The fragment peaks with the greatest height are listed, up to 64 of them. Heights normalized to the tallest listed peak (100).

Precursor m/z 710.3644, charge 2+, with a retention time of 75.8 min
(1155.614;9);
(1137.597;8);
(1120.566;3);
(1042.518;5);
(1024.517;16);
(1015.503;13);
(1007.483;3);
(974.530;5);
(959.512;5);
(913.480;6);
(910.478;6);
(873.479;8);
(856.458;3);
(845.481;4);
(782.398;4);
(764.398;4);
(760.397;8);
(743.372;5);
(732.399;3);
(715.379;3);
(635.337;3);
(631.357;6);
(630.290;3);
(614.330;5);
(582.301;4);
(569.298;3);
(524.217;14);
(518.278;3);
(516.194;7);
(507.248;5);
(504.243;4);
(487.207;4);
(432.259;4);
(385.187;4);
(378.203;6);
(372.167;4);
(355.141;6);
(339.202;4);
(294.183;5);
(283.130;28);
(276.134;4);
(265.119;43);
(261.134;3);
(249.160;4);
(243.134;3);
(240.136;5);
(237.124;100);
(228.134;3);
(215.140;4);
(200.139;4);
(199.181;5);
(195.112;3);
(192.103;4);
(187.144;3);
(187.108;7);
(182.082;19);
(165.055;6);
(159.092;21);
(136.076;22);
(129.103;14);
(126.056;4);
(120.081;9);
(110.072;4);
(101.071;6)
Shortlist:
1. TYLEKFQNLTY	0.99
PTMs: none; Chemical formula: C67H98N14O20; Cleavages seen: 9 of 10; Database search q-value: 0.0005; Observed mass: 1418.714 Da; Stretches of unproven order: T1-Y2
Ion assignments: 101.071 -> immonium Q, 120.081 -> immonium F, 136.076 -> immonium Y, 182.082 -> y1, 187.144 -> LT-CO internal, 200.139 -> NL-CO internal, 215.140 -> LT internal, 228.134 -> NL internal, 237.124 -> a2, 243.134 -> LE internal, 265.119 -> b2, 276.134 -> FQ internal, 283.130 -> y2, 378.203 -> b3, 504.243 -> b8-NH3++, 507.248 -> b4, 569.298 -> b9++, 635.337 -> b5, 764.398 -> b6-H2O, 782.398 -> b6, 910.478 -> b7, 913.480 -> y7, 1007.483 -> b8-NH3, 1024.517 -> b8, 1042.518 -> y8, 1120.566 -> b9-NH3, 1137.597 -> b9, 1155.614 -> y9

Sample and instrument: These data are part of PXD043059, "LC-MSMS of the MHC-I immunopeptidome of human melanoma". The sample comes from Homo sapiens. Conditions of this sample: extract: MHC class I immunoprecipitated peptides. Protease: none. The instrument used was orbitrap.